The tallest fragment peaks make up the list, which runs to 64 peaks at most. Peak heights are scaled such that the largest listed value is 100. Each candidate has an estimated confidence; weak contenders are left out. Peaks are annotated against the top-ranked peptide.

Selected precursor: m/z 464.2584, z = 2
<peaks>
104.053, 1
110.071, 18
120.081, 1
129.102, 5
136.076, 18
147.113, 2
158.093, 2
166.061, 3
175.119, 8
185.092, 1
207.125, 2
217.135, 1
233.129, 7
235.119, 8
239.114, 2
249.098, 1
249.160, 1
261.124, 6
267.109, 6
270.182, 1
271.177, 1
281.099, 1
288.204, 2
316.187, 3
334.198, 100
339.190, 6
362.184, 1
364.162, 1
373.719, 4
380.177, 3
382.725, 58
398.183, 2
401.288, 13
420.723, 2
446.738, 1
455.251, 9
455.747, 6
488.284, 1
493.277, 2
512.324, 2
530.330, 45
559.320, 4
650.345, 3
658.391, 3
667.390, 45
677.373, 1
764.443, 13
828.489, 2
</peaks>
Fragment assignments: y1 (175.119), y2 (288.204), y3 (401.288), y4 (530.330), y5 (667.390), y5^2 (334.198), y6 (764.443), y6^2 (382.725), b2 (261.124), b3 (398.183), y1-NH3 (158.093), y2-NH3 (271.177), y4-H2O (512.324), y6-H2O^2 (373.719), a2 (233.129), precursor-H2O^2 (455.251), precursor-NH3^2 (455.747), int. PH-CO (207.125), int. PH (235.119), int. HE-CO (239.114), int. HE-H2O (249.098), int. HE (267.109), int. PHE (364.162), int. HEIL (493.277), Imm-H (110.071), Imm-Y (136.076)
Candidate: YPHEILR, 99%
Mods: none; Calculated monoisotopic mass: 926.4974 Da; Intensity explained: 89%; Bonds covered: 6 of 6; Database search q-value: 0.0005; Protein match: Large ribosomal subunit protein uL16 (rpl10e, Q6LXR0); Precursor neutral mass: 926.502 Da; Peptide ends: one end was not made by the enzyme

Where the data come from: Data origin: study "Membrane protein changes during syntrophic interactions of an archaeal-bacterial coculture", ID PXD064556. The study's record names Nitratidesulfovibrio vulgaris str. Hildenborough and Methanococcus maripaludis S2. Conditions of this sample: treatment: monoculture; material: whole cells; medium: CCMA medium, anaerobic, 37 °C; time: stationary phase. The sample was digested using trypsin. The instrument was Orbitrap Exploris 480, and the fragmentation method was HCD.